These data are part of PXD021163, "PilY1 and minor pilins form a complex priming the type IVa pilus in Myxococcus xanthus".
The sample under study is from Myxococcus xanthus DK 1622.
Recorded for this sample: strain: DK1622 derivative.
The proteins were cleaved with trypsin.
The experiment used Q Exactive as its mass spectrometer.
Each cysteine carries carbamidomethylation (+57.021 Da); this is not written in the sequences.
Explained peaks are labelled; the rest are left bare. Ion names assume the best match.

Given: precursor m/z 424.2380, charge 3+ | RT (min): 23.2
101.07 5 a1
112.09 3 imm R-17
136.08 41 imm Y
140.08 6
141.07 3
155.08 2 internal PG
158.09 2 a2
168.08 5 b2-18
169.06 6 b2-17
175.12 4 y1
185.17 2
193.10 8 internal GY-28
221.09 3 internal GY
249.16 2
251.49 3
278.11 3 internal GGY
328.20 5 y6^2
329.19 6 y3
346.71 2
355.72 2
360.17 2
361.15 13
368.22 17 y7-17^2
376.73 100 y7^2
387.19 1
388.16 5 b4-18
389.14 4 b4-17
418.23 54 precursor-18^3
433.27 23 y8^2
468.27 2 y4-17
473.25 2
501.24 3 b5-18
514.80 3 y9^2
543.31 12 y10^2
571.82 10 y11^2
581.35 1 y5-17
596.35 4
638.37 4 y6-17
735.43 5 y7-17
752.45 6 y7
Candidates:
#1 QGGYIPGIRPGR: confident
Modifications: none; Calculated mass: 1269.6942 Da; Precursor error: -1.6 ppm; Intensity explained: 89%; Neutral mass: 1269.692 Da; Residues whose order the peaks leave open: G7-R9, P10-G11